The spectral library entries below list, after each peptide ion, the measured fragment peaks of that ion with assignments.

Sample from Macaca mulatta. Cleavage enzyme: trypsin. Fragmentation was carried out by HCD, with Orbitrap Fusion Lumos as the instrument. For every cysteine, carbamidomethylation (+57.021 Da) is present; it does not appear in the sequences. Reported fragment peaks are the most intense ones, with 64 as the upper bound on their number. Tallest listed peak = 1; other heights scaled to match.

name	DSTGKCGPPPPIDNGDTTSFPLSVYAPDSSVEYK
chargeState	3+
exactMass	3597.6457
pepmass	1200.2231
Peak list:
168.065[0.072]
178.202[0.079]
178.222[0.103]
183.149[0.159] [internal PI-CO]
204.087[0.158]
211.144[0.097] [internal PI]
280.166[0.155] [internal PLS-H2O]
290.089[0.053]
298.176[0.140] [internal PLS]
300.119[0.076] [internal PDS]
310.177[0.112] [y(2)]
315.110[0.041] [internal CGP]
366.140[0.092]
369.141[0.043]
379.234[0.111]
397.247[0.055] [internal PLSV]
403.186[0.044] [internal SSVE]
421.209[0.090] [y(3)-H2O]
423.226[0.058] [internal PPID]
439.220[0.093] [y(3)]
486.219[0.047] [internal PDSSV]
538.285[0.043] [y(4)]
540.250[0.057]
560.315[0.044]
597.273[0.058]
615.265[0.109] [internal PDSSVE]
625.319[0.059] [y(5)]
631.349[0.060] [internal PLSVYA]
649.264[0.062] [b(6)]
706.284[0.102] [b(7)]
709.316[0.074]
712.352[0.204] [y(6)]
777.889[0.096] [y(14) 2+]
803.336[0.069] [b(8)]
849.374[0.052]
851.389[0.043]
851.925[0.044]
872.382[0.043]
888.399[0.061]
900.391[0.111] [b(9)]
903.421[0.053]
906.423[0.088] [y(8)-H2O]
907.416[0.043] [y(8)-NH3]
924.432[1.000] [y(8)]
932.412[0.053]
940.410[0.043] [b(19)-H2O 2+]
977.458[0.045] [y(9)-H2O]
995.468[0.484] [y(9)]
997.458[0.146]
1013.947[0.053] [b(20)-H2O 2+]
1023.462[0.042]
1158.532[0.682] [y(10)]
1207.576[0.103] [b(12)]
1257.598[0.219] [y(11)]
1322.612[0.099] [b(13)]
1344.629[0.331] [y(12)]
1436.647[0.070] [b(14)]
1457.719[0.081] [y(13)]
1554.767[0.758] [y(14)]
1557.750[0.072]
1608.701[0.051] [b(16)]
1701.834[0.078] [y(15)]
1789.854[0.044]
1927.051[0.043]
Estimated probability: 99%

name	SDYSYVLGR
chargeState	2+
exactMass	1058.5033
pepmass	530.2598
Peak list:
110.071[0.040]
120.081[0.056]
129.102[0.148]
131.118[0.044]
133.043[0.036]
133.061[0.034]
136.064[0.033]
136.076[1.000] [Y immonium]
147.112[0.048]
157.061[0.111]
166.086[0.112]
173.128[0.177]
175.071[0.085] [a(2)]
175.118[0.104] [y(1)]
178.209[0.361]
178.228[0.083]
197.129[0.033]
203.066[0.150] [b(2)]
215.137[0.045]
223.109[0.058] [internal YS-CO]
228.134[0.036]
232.141[0.117] [y(2)]
242.150[0.089]
243.144[0.070]
249.160[0.218]
251.103[0.099] [internal YS]
316.187[0.051]
345.226[0.198] [y(3)]
366.130[0.071] [b(3)]
390.245[0.050]
402.196[0.037]
415.209[0.044]
417.244[0.040]
435.151[0.063] [b(4)-H2O]
444.293[0.301] [y(4)]
495.277[0.043]
503.337[0.065]
506.762[0.047]
516.315[0.085]
522.280[0.036]
553.288[0.045]
587.354[0.042]
607.357[0.448] [y(5)]
617.807[0.034]
648.334[0.033]
657.354[0.056]
657.864[0.040]
673.849[0.066]
683.361[0.045]
688.305[0.036]
689.321[0.051]
694.389[0.700] [y(6)]
701.395[0.083]
729.866[0.036]
789.352[0.057]
790.362[0.080]
793.961[0.034]
812.416[0.099]
814.448[0.165]
829.447[0.061]
843.731[0.039]
857.454[0.346] [y(7)]
884.184[0.033]
1013.529[0.050]
Estimated probability: 99%

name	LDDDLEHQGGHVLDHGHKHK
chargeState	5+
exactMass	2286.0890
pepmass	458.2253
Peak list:
156.077[0.235]
178.208[0.958]
178.227[0.185]
183.113[0.281]
185.056[1.000]
187.145[0.253]
201.123[0.700] [a(2)]
203.066[0.504]
229.119[0.354] [b(2)]
231.062[0.709]
231.124[0.261]
249.099[0.155]
266.161[0.648] [y(2)-H2O]
267.110[0.181]
284.173[0.463] [y(2)]
343.598[0.216]
346.089[0.706] [internal DDD]
363.201[0.273]
372.208[0.650] [y(6) 2+]
413.158[0.159]
429.718[0.163] [y(7) 2+]
443.166[0.296]
478.249[0.191]
486.264[0.279] [y(8) 2+]
487.243[0.177]
495.218[0.324] [internal DLEH]
511.250[0.213]
523.605[0.170]
523.939[0.263]
529.607[0.487] [y(14) 3+]
535.503[0.195]
535.803[0.168] [y(9) 2+]
536.295[0.156]
539.751[0.260]
540.007[0.294]
544.260[0.332]
544.509[0.163]
552.718[0.240]
560.613[0.217]
560.948[0.304]
566.617[0.346]
572.620[0.175] [y(15) 3+]
579.290[0.199]
606.352[0.220] [y(5)]
610.317[0.208] [y(16) 3+]
610.648[0.275] [y(16) 3+ iso1]
615.317[0.179]
642.985[0.315]
648.657[0.332] [y(17) 3+]
652.326[0.235]
653.320[0.205]
659.295[0.151]
661.345[0.265] [y(12) 2+]
682.976[0.263]
687.003[0.166] [y(18) 3+]
698.339[0.214]
699.343[0.353]
707.850[0.180]
708.348[0.186]
716.335[0.213]
716.855[0.291]
725.384[0.228] [y(13) 2+]
729.859[0.183]
858.437[0.294] [y(7)]
Estimated probability: 99%